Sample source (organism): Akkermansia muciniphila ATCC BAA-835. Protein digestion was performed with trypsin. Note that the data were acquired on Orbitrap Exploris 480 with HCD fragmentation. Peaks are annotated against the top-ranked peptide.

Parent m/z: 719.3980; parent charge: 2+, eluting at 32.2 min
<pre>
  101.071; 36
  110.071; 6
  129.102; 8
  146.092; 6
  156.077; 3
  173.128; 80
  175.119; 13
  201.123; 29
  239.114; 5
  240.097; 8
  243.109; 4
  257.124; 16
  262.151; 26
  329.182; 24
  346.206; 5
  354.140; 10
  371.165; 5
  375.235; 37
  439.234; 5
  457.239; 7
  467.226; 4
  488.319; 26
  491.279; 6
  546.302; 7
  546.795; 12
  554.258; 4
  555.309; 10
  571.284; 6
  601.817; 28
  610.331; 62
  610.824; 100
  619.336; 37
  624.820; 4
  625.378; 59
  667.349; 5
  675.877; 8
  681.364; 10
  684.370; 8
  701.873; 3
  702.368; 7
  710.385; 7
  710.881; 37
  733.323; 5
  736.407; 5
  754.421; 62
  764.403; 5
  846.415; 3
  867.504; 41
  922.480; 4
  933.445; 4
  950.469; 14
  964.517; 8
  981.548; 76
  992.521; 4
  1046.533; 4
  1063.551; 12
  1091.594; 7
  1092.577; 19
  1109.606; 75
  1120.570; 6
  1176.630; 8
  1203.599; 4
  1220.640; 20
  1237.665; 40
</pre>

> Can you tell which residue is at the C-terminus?
Arginine, i.e. R.

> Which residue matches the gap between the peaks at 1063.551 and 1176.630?
Spacing 113.079 -> leucine or isoleucine (L/I), residue mass 113.084.

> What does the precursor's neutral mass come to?
Neutral mass: 1436.781 Da; formula: (m/z − 1.00728) × 2.

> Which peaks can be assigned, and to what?
175.12 (y1); 262.15 (y2); 375.24 (y3); 488.32 (y4); 625.38 (y5); 754.42 (y6); 867.50 (y7); 981.55 (y8); 491.28 (y8(2+)); 1109.61 (y9); 555.31 (y9(2+)); 1237.67 (y10); 619.34 (y10(2+)); 675.88 (y11(2+)); 201.12 (b2); 329.18 (b3); 457.24 (b4); 571.28 (b5); 684.37 (b6); 950.47 (b8); 1063.55 (b9); 1176.63 (b10); 736.41 (y6-H2O); 964.52 (y8-NH3); 1091.59 (y9-H2O); 1092.58 (y9-NH3); 546.30 (y9-H2O(2+)); 546.80 (y9-NH3(2+)); 1220.64 (y10-NH3); 610.33 (y10-H2O(2+)); 610.82 (y10-NH3(2+)); 439.23 (b4-H2O); 554.26 (b5-NH3); 933.45 (b8-NH3); 467.23 (b8-NH3(2+)); 1046.53 (b9-NH3); 173.13 (a2); 922.48 (a8); 710.39 (prec-H2O(2+)); 710.88 (prec-NH3(2+)); 243.11 (int(QN)); 257.12 (int(QQ)); 371.17 (int(QQN)); 101.07 (immonium Q); 110.07 (immonium H)

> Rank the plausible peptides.
SIQQNLEHILSR (confident, 99%)